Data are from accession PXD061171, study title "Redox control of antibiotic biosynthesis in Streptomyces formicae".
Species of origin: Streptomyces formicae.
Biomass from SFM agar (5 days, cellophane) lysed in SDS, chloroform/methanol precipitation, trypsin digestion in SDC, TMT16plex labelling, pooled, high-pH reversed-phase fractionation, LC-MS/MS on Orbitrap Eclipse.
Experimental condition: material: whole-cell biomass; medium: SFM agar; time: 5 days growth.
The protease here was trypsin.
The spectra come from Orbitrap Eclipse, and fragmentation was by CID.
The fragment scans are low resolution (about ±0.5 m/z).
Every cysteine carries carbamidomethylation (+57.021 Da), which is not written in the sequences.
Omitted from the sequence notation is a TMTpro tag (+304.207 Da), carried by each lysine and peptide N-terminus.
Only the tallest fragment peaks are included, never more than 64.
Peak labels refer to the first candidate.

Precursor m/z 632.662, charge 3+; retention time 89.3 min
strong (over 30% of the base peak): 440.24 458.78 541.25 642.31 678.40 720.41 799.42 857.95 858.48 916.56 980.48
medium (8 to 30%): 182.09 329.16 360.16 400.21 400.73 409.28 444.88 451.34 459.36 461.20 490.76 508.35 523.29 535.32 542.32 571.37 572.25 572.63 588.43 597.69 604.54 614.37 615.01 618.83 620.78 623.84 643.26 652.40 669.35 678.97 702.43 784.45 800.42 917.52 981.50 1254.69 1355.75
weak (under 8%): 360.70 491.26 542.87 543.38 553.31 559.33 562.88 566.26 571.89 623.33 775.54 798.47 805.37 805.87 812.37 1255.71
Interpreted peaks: 182.09 y1; 329.16 y2; 541.25 y4; 642.31 y5; 812.37 y7; 980.48 y9; 720.41 b4; 360.70 b4^2; 409.28 b5^2; 916.56 b6; 458.78 b6^2; 542.87 b8^2; 571.37 b9^2; 1254.69 b10; 1355.75 b11; 678.40 b11^2; 784.45 b13^2; 857.95 b14^2; 523.29 y4-18; 623.33 y12-18^2; 702.43 b4-18; 799.42 b5-18; 618.83 b10-18^2; 669.35 b11-18^2; 775.54 b13-18^2; 491.26 a2; 542.32 y4 13C; 643.26 y5 13C; 917.52 b6 13C; 981.50 y9 13C; 1255.71 b10 13C
Plausible peptides:
- VDNSPVPAGITPDFY | 0.99
Modifications: only the fixed ones
Elemental formula: C81[13C]7H131N17[15N]2O27
Backbone bonds with an ion: 9 of 14
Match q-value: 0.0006
Protein: Flagellar hook-length control protein FliK (KY5_7610, A0A291QM47)
Protein's organism: Streptomyces formicae
Measured neutral mass: 1894.964 Da
Peptide ends: one end was not made by the enzyme